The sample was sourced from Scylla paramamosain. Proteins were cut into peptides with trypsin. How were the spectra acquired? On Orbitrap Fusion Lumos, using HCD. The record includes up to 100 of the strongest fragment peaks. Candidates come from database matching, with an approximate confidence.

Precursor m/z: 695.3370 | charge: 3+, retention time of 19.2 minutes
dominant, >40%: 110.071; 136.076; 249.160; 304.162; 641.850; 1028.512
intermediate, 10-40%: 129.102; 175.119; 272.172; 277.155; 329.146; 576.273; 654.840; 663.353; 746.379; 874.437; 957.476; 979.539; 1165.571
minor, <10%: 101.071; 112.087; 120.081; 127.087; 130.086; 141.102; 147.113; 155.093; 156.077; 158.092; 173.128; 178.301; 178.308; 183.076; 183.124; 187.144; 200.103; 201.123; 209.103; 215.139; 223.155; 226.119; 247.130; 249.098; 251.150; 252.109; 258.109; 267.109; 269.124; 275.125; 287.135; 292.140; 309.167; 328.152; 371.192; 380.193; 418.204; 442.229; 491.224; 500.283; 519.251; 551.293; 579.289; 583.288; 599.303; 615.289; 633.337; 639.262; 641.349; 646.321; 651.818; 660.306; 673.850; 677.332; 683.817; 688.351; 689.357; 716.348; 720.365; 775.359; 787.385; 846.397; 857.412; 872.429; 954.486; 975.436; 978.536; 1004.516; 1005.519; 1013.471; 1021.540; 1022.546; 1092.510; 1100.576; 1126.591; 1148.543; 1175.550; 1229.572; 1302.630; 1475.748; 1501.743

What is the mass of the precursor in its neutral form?
That works out to 2082.989 Da: (m/z − 1.00728) × 3.

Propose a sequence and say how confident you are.
YLAQELHHAM(ox)QGIGTNER
Assignment confidence: very high

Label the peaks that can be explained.
- 101.07: imm(Q)
- 110.07: imm(H)
- 112.09: imm(R-NH3)
- 136.08: imm(Y)
- 158.09: y1-NH3
- 175.12: y1
- 249.16: a2
- 277.16: b2
- 287.14: y2-NH3
- 304.16: y2
- 329.15: internal-AQE
- 371.19: internal-QEL
- 380.19: internal-ELH
- 418.20: y3
- 442.23: internal-LAQE
- 519.25: y4
- 576.27: y5
- 583.29: y11-CH4SO^2
- 615.29: y11^2
- 651.82: y12-CH4SO^2
- 683.82: y12^2
- 689.36: y6
- 746.38: y7
- 857.41: y8-NH3
- 874.44: y8
- 957.48: y9-CH4SO
- 1028.51: y10-CH4SO
- 1092.51: y10
- 1165.57: y11-CH4SO
- 1229.57: y11
- 1302.63: y12-CH4SO

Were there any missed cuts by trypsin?
Missed cleavages: none.

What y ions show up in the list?
y1, y2, y3, y4, y5, y6, y7, y8, y10, y11 and y12.